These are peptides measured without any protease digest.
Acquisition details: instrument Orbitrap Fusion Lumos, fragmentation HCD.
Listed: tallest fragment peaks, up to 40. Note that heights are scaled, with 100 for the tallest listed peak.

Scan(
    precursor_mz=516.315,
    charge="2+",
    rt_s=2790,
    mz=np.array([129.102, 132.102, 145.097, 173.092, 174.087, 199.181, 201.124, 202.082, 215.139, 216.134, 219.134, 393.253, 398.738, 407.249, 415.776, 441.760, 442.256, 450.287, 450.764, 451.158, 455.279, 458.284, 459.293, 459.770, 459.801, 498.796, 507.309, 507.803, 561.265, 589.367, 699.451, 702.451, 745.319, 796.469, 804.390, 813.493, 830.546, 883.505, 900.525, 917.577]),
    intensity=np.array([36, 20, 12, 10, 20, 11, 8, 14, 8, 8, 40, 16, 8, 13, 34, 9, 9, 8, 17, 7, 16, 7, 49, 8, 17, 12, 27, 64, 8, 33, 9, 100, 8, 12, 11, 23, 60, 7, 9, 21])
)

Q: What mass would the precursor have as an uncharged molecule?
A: Taking the proton mass 1.00728 off the m/z and then multiplying by 2 gives 1030.615 Da.

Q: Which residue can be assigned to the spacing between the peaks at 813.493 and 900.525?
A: A gap of 87.032 fits serine (S), residue mass 87.032.

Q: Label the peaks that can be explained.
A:
- y1 +L, 132.102
- y2 +S, 219.134
- y5 +RTL, 589.367
- y6 +L, 702.451
- y7 +K, 830.546
- y7²⁺, 415.776
- y8 +S, 917.577
- y8²⁺, 459.293
- b2 +NS, 202.082
- b7, 813.493
- b7²⁺, 407.249
- b8 +S, 900.525
- b8²⁺, 450.764
- y2-H2O, 201.124
- y8-H2O²⁺, 450.287
- b7-NH3, 796.469
- b7-NH3²⁺, 398.738
- b8-NH3, 883.505
- b8-H2O²⁺, 441.760
- b8-NH3²⁺, 442.256
- a2, 174.087
- precursor-H2O²⁺, 507.309
- precursor-NH3²⁺, 507.803
- internal TL, 215.139
- internal SK, 216.134

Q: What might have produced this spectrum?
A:
#1 NSKLRTLSL (confident, 99%)

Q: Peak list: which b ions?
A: b2, b7 and b8.

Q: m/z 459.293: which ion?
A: The peak at m/z 459.293 belongs to y8²⁺, i.e. the last 8 residues (SKLRTLSL), charge 2+.

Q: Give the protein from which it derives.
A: Proteasome adapter and scaffold protein ECM29 (ECPAS, Q5VYK3), residues 368 to 376.